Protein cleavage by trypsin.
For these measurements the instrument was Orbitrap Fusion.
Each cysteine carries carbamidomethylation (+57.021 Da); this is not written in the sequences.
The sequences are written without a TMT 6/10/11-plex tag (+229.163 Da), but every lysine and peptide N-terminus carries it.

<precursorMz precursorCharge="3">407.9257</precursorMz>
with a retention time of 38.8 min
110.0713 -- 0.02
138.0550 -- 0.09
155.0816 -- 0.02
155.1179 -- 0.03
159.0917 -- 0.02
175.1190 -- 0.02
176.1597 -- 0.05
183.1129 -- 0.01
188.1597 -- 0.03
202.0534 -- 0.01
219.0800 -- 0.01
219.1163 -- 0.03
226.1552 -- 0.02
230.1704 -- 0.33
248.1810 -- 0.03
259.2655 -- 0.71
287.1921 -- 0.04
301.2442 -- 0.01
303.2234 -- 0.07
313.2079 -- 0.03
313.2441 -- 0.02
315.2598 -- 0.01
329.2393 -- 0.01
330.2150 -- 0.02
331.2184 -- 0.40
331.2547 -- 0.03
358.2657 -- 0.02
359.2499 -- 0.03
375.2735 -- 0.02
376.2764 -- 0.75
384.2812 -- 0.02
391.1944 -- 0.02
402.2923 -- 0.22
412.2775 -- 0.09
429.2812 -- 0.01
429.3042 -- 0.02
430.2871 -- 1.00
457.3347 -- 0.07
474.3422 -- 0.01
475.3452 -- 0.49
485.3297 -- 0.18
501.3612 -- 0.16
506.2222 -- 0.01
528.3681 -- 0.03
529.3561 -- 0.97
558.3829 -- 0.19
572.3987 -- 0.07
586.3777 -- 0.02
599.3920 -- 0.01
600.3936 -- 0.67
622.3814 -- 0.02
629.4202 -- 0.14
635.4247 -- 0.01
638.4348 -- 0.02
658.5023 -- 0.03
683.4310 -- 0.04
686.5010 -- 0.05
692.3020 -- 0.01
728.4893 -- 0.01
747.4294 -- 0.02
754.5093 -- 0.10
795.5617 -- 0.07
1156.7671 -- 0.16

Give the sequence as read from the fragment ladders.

Precursor record: m/z 407.9257 | charge 3+ | neutral mass 1220.755 Da.

In the y series, reading runs from the C-terminus and begins at water plus a proton (19.018):
y1 376.2764: +357.2586 = K(+229.16)
y2 475.3452: +99.0688 = V
y3 622.3814: +147.0362 = M(+15.99)
Remainder from the last y ion to MH+: 599.38 = residues left unassigned

b ions in order from the N-terminus, measured from a proton (1.007):
b1 331.2184: +330.2111 = T with the terminal +229.16
b2 430.2871: +99.0687 = V
b3 529.3561: +99.0690 = V
b4 600.3936: +71.0375 = A
b5 747.4294: +147.0358 = M(+15.99)
Last b -> MH+ - H2O (whole peptide): 456.32 = a gap consistent with K(+229.16) + V

The matched peptide reads TVVAM[Oxidation]VK and has a calculated mass of 1220.757 Da.

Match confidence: 99%
Peak labels: 219.0800 [internal AM[Oxidation]], 230.1704 [cleaved tag], 303.2234 [a1+], 331.2184 [b1+], 358.2657 [y1-H2O+], 359.2499 [y1-NH3+], 376.2764 [y1+], 402.2923 [a2+], 412.2775 [b2-H2O+], 430.2871 [b2+], 457.3347 [y2-H2O+], 475.3452 [y2+], 501.3612 [a3+], 529.3561 [b3+], 558.3829 [y3-CH4SO+], 572.3987 [a4+], 600.3936 [b4+], 622.3814 [y3+], 629.4202 [y4-CH4SO+], 683.4310 [b5-CH4SO+], 728.4893 [y5-CH4SO+], 747.4294 [b5+]